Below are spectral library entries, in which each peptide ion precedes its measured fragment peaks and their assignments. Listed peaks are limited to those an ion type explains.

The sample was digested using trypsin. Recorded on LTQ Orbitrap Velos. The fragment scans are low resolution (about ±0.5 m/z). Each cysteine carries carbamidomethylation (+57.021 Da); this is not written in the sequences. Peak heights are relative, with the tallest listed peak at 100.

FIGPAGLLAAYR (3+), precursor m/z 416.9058
175.2 -> 3 y1
233.1 -> 7 a2
240.6 -> 13 y4++
261.1 -> 8 b2
297.2 -> 33 y5++
328.6 -> 10 b7++
338.2 -> 26 y2
382.2 -> 4 y7++
385.3 -> 94 b8++
409.2 -> 59 y3
410.2 -> 15 y3 M+1
456.3 -> 23 b10++
480.3 -> 100 y4
481.3 -> 20 y4 M+1
494.9 -> 21 y10++
543.3 -> 14 b6
593.3 -> 20 y5
594.4 -> 6 y5 M+1
656.4 -> 66 b7
657.4 -> 22 b7 M+1
769.4 -> 24 b8
770.4 -> 8 b8 M+1
840.5 -> 4 b9
ID confidence: very high, 99%